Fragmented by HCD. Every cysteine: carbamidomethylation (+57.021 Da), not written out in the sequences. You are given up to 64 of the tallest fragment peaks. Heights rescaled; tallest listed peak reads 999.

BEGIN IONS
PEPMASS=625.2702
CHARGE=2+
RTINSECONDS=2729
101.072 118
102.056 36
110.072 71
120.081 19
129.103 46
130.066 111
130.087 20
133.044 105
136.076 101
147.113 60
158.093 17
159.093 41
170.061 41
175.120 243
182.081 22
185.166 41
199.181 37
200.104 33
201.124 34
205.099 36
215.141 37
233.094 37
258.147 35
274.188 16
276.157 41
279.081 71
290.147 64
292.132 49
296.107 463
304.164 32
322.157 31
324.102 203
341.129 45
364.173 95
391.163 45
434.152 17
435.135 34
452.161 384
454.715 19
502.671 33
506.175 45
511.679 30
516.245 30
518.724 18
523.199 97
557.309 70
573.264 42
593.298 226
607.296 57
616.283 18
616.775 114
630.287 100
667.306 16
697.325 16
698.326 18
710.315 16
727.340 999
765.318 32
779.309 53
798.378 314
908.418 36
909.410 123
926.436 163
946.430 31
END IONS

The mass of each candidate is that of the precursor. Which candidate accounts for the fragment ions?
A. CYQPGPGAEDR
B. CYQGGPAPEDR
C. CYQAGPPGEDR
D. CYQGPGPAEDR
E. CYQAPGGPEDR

Select E (CYQAPGGPEDR).

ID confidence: 0.99
Peak identities: 101.072 imm. Q, 102.056 imm. E, 133.044 a1, 136.076 imm. Y, 158.093 y1-NH3, 175.120 y1, 200.104 QA internal, 290.147 y2, 292.132 YQ internal, 296.107 a2, 324.102 b2, 364.173 y7(2+), 434.152 b3-H2O, 435.135 b3-NH3, 452.161 b3, 454.715 y9-H2O(2+), 506.175 b4-NH3, 516.245 y4, 523.199 b4, 573.264 y5, 630.287 y6, 710.315 y7-NH3, 727.340 y7, 798.378 y8, 908.418 y9-H2O, 909.410 y9-NH3, 926.436 y9